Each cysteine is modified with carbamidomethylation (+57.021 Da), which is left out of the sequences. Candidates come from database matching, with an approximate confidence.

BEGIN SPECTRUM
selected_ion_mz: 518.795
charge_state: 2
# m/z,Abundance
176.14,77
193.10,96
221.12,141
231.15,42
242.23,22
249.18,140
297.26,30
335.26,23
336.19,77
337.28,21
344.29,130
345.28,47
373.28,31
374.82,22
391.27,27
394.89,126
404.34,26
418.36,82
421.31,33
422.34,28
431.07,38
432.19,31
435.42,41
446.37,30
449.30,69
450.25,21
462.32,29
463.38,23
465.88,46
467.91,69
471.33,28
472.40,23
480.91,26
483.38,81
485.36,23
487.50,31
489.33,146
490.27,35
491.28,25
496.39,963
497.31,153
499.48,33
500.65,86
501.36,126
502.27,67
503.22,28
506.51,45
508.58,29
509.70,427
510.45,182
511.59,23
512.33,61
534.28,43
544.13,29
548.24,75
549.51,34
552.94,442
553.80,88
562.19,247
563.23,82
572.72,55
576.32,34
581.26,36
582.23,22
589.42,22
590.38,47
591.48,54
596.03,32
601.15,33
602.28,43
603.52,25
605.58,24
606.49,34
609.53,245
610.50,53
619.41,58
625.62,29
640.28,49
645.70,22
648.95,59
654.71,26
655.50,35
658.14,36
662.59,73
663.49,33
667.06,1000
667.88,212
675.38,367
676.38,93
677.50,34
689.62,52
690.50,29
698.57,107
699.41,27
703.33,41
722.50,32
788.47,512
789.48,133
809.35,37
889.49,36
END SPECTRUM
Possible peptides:
1) FTIWAGTLK | almost certain, 99%
Mods: none | Formula: C51H77N11O12 | Explained intensity: 29% | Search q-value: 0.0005 | Precursor neutral mass: 1035.575 Da | Order not shown by the fragments: T7-K9
Fragment ions: 221.12 [a2+]; 231.15 [b2-H2O+]; 242.23 [y2-H2O+]; 249.18 [b2+]; 344.29 [b3-H2O+ or y3-NH3+]; 394.89 [y7++]; 418.36 [y4+]; 471.33 [y5-H2O+]; 489.33 [y5+]; 490.27 [y5+ iso1]; 509.70 [parent-H2O++]; 548.24 [b4+]; 619.41 [b5+]; 675.38 [y6+]; 676.38 [b6+]; 677.50 [b6+ iso1]; 788.47 [y7+]; 789.48 [y7+ iso1]; 889.49 [y8+]

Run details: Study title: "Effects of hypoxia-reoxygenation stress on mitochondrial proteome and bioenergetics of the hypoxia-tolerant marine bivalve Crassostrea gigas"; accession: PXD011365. Sample origin: Magallana gigas. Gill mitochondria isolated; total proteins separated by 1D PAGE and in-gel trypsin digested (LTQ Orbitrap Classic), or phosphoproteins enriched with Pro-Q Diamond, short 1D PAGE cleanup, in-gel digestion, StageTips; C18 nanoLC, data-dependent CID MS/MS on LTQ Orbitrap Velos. Proteolytic enzyme: trypsin. Fragment tolerance: 0.5 m/z.